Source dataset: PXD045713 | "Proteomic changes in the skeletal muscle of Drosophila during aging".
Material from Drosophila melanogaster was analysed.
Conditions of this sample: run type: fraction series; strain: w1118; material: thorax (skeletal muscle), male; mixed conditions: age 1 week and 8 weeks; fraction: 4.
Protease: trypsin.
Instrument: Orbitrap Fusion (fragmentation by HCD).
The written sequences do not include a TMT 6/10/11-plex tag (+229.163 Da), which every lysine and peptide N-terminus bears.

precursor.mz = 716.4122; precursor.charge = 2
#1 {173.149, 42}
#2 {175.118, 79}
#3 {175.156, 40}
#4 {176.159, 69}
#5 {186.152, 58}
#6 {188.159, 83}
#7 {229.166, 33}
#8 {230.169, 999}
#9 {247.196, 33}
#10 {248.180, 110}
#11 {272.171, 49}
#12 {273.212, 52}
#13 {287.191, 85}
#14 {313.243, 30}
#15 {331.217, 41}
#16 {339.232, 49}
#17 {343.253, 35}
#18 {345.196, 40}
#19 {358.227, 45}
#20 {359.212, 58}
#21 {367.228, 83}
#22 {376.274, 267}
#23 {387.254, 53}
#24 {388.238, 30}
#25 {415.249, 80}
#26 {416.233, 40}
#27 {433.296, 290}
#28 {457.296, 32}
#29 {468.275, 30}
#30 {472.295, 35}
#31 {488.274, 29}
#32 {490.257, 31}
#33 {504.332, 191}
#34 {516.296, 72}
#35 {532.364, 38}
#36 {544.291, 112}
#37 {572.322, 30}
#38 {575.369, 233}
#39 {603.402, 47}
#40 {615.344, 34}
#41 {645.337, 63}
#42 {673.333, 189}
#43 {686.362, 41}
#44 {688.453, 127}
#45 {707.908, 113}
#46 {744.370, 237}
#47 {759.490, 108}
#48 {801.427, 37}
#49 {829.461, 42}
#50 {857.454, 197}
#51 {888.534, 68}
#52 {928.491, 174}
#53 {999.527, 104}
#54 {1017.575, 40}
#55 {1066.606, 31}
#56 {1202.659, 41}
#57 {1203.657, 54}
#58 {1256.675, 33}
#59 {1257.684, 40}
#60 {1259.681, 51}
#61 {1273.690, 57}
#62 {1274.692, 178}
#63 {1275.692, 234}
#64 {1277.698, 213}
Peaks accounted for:
y1 +K	376.274
y2 +G	433.296
y3 +A	504.332
y4 +A	575.369
y5 +L	688.453
y6 +A	759.490
y7 +E	888.534
y8 +E	1017.575
b1 +G	287.191
b2 +Q	415.249
b3 +E	544.291
b4 +E	673.333
b5 +A	744.370
b6 +L	857.454
b7 +A	928.491
b8 +A	999.527
a2	387.254
a3	516.296
a4	645.337
a6	829.461
whole tag	230.169
Assignment: GQEEALAAGK, near certain
PTMs: only the fixed ones
Elemental formula: C56[13C]8H108N14[15N]2O20
Calculated monoisotopic mass: 1430.8135 Da
Error: -2.5 ppm
Intensity explained: 60%
Bonds covered: 9 of 9